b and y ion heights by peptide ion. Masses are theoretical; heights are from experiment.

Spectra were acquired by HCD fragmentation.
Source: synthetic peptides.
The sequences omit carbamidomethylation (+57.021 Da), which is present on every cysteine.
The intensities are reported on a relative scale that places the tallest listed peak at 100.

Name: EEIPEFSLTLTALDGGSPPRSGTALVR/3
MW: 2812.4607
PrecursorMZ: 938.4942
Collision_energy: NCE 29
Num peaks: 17
175.119 27 y1
259.092 57 b2
372.177 6 b3
527.312 8 y10^2
627.849 100 y13^2
685.363 41 y14^2
741.905 20 y15^2
745.340 7 b6
777.423 23 y16^2
827.947 51 y17^2
884.489 34 y18^2
935.013 65 y19^2
991.555 24 y20^2
1035.071 39 y21^2
1108.605 35 y22^2
1221.653 72 y24^2
1254.691 23 y13

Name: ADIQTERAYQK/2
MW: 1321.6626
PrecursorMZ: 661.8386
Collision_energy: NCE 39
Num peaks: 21
147.113 23 y1
187.071 20 b2
275.171 8 y2
300.155 10 b3
407.706 2 b7^2
428.214 4 b4
438.235 7 y3
509.272 5 y4
512.265 7 y8^2
568.807 4 y9^2
626.320 4 y10^2
665.373 17 y5
794.416 23 y6
814.405 21 b7
885.442 17 b8
895.463 100 y7
1023.522 75 y8
1048.506 21 b9
1136.606 12 y9
1176.564 10 b10
1251.633 3 y10

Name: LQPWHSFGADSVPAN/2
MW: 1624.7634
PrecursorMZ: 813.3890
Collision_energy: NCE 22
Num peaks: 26
133.061 1 y1
204.098 2 y2
242.150 7 b2
301.151 100 y3
339.203 1 b3
400.219 2 y4
487.251 1 y5
570.267 1 b10^2
602.278 1 y6
613.783 2 b11^2
662.341 1 b5
663.317 3 b12^2
692.818 8 y13^2
711.844 1 b13^2
730.337 1 y8
747.362 4 b14^2
749.373 1 b6
896.441 1 b7
953.463 1 b8
964.437 1 y10
1024.500 1 b9
1101.496 1 y11
1139.527 2 b10
1226.559 2 b11
1325.627 41 b12
1384.628 5 y13

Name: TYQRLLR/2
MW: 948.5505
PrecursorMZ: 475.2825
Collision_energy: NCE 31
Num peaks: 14
175.119 100 y1
265.118 22 b2
279.198 2 y4^2
288.203 13 y2
331.685 3 b5^2
343.227 6 y5^2
393.177 3 b3
401.287 21 y3
424.759 20 y6^2
549.278 14 b4
557.388 3 y4
662.362 18 b5
685.447 4 y5
775.446 46 b6

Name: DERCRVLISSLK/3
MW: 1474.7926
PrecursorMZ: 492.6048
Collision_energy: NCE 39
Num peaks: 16
147.113 100 y1
245.077 4 b2
260.197 16 y2
347.229 5 y3
359.158 14 b5^2
401.178 4 b3
408.693 5 b6^2
434.261 8 y4
465.235 30 b7^2
521.777 18 b8^2
547.345 6 y5
565.293 36 b9^2
608.809 73 b10^2
660.429 3 y6
665.351 10 b11^2
1216.610 2 b10

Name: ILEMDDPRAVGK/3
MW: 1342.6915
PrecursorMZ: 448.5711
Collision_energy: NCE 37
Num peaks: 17
147.113 11 y1
204.134 16 y2
227.175 12 b2
303.203 2 y3
314.200 52 y6^2
356.218 3 b3
371.714 1 y7^2
374.240 3 y4
429.227 1 y8^2
494.748 4 y9^2
559.269 2 y10^2
615.811 1 y11^2
627.394 100 y6
742.421 5 y7
857.448 5 y8
988.488 5 y9
1117.531 1 y10

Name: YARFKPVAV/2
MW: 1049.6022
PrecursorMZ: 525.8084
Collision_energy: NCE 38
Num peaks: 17
118.086 15 y1
189.123 20 y2
235.108 6 b2
288.192 1 y3
333.690 10 b5^2
382.216 41 b6^2
385.245 4 y4
391.209 18 b3
431.750 11 b7^2
467.269 4 b8^2
538.277 9 b4
666.372 100 b5
763.425 5 b6
816.509 1 y7
862.493 11 b7
887.546 2 y8
933.531 3 b8

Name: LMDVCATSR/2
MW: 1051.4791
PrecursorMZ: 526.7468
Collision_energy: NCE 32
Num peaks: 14
175.119 8 y1
245.132 12 b2
262.151 4 y2
297.637 2 y5^2
347.171 1 y6^2
360.159 21 b3
363.199 6 y3
434.236 13 y4
459.227 1 b4
594.266 45 y5
693.335 29 y6
791.343 1 b7
808.362 100 y7
939.402 24 y8

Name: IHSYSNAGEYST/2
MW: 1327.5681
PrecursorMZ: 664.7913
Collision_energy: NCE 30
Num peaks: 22
120.066 21 y1
207.098 46 y2
251.150 29 b2
338.182 9 b3
351.664 1 b6^2
370.161 10 y3
387.182 7 b7^2
415.693 8 b8^2
480.215 11 b9^2
499.203 1 y4
501.246 4 b4
561.746 3 b10^2
588.278 5 b5
605.262 4 b11^2
627.262 1 y6
702.321 11 b6
773.358 27 b7
828.337 1 y8
830.379 23 b8
959.422 100 b9
1122.485 27 b10
1209.517 3 b11

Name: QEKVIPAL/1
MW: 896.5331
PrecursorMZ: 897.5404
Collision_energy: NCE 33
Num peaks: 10
203.139 2 y2
258.108 18 b2
300.192 23 y3
386.203 19 b3
413.276 15 y4
485.272 100 b4
598.356 91 b5
640.439 4 y6
695.409 2 b6
766.446 4 b7